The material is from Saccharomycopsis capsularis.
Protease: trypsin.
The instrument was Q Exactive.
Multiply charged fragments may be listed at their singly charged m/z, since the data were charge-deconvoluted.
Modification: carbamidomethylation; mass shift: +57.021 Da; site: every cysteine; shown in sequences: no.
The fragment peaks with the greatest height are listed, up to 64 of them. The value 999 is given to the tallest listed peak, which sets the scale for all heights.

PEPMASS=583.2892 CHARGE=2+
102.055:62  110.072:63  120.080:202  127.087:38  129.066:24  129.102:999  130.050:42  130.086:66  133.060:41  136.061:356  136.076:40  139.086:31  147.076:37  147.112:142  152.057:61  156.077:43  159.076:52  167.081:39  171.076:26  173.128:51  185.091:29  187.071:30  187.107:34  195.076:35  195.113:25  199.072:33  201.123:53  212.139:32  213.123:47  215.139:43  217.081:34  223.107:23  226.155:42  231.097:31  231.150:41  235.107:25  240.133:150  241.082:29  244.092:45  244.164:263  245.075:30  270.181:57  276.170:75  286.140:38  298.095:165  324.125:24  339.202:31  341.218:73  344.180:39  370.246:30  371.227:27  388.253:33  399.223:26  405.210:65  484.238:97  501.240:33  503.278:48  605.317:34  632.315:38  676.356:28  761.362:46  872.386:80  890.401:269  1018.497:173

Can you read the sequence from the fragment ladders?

The precursor, m/z 583.2892 with charge state 2+, has neutral mass 1164.564 Da.

Reading the y ions from the C-terminus, with water plus a proton (19.018) as the start:
y1 147.112: +128.094 = K
y3 388.253: +241.141 = a gap, perhaps L/I + Q
y4 503.278: +115.025 = D
y5 632.315: +129.037 = E
y6 761.362: +129.047 = E
y7 890.401: +129.039 = E
y8 1018.497: +128.096 = K
What remains between the final y ion and the whole peptide (MH+)? 147.07 = F

b-ion series, N-terminus onward, starting at 1.007 (a proton):
b2 276.170: +275.163 = a gap, perhaps F + K
b3 405.210: +129.040 = E

These steps get as far as FKEEED(241.141 Da)K, leaving the gaps open.

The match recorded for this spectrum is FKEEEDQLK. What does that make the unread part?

Gap 241.141 -> QL (241.143)
Peptide mass: 1164.566 Da (calculated).

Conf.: confident, 99%
Labelled peaks:
102.055: immonium E
120.080: immonium F
129.102: y1-18
130.086: y1-17
147.112: y1
276.170: b2
371.227: y3-17
388.253: y3
405.210: b3
501.240: y8-17^2
503.278: y4
632.315: y5
761.362: y6
872.386: y7-18
890.401: y7
1018.497: y8